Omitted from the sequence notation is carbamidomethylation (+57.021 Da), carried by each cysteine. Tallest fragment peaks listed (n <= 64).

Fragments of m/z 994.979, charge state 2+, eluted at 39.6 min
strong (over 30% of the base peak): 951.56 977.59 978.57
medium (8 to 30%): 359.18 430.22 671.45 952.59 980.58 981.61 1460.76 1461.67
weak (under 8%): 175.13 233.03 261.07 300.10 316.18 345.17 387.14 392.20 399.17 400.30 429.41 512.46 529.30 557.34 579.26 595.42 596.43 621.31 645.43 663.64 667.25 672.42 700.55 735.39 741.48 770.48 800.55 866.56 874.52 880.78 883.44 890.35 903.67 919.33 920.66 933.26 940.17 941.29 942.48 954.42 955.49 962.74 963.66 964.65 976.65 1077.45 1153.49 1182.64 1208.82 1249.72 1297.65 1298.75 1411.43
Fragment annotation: [(175.13, "y(1) +R"), (345.17, "y(3) +AV"), (557.34, "y(5) +PD"), (671.45, "y(6) +N"), (770.48, "y(7) +V"), (883.44, "y(8) +L"), (980.58, "y(9) +P"), (1182.64, "y(11) +SD"), (1297.65, "y(12) +D"), (1460.76, "y(13) +Y"), (359.18, "b(3) +(carb)-SID"), (430.22, "b(4) +A"), (529.30, "b(5) +V"), (672.42, "y(6) 13C"), (981.61, "y(9) 13C"), (1298.75, "y(12) 13C"), (1461.67, "y(13) 13C")]
Shortlist:
1) (carb)-SIDAVYDSDPLVNPDAVR (90%)
Elemental formula: C85H133N23O32
Explained intensity: 30%
Backbone bonds with an ion: 12 of 17
Measured neutral mass: 1987.943 Da
Residues the ladder does not order: S1-D3, S8-D9, P14-D15, A16-V17

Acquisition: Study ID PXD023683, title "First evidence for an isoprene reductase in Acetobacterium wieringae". Sample details: organism: enrichment culture (Acetobacterium wieringae and Comamonas sp.); material: cells; medium: H2/bicarbonate minimal medium; treatment: isoprene; time: 10 days. The digestion used trypsin. The peptide ions were fragmented by HCD; the mass spectrometer was Orbitrap Fusion Lumos. MS2 resolution: low (0.5 m/z tolerance).